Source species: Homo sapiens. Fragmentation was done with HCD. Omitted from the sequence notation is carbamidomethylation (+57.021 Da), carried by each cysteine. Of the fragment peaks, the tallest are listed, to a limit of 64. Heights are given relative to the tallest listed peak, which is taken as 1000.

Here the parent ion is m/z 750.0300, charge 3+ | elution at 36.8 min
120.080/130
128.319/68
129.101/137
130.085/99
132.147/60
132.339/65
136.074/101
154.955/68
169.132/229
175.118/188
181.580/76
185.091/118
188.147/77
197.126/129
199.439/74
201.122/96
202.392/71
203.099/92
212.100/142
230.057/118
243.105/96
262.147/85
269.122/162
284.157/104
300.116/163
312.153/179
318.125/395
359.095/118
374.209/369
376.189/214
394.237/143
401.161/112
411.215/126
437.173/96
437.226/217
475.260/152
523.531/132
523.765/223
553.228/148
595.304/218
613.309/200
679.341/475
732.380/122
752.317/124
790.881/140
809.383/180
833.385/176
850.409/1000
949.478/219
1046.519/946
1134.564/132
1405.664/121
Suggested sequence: TTDLTVPN[Deamidated]GAGSSPVGNGFVNSR
Probability correct: 0.95
Modified residues: deamidation on N8
Theoretical neutral mass: 2247.0768 Da
Error: -3.8 ppm
Intensity explained: 62%
Cleavages seen: 12 of 22
Protein's organism: Homo sapiens
Order not shown by the fragments: L4-V6, P7-N8, G9-S13, G16-N17, G18-F19
Fragment ions: 120.080 (F immonium) | 169.132 (internal-VP-CO) | 175.118 (y1) | 185.091 (b2-H2O) | 197.126 (internal-VP) | 201.122 (internal-TV) | 203.099 (b2) | 262.147 (y2) | 284.157 (internal-SPV) | 300.116 (b3-H2O) | 312.153 (internal-VPN[Deamidated]) | 318.125 (b3) | 376.189 (y3) | 475.260 (y4) | 523.765 (y10++) | 613.309 (b6-H2O) | 679.341 (y6) | 809.383 (y17++) | 833.385 (y8-NH3) | 850.409 (y8) | 949.478 (y9) | 1046.519 (y10) | 1405.664 (y15)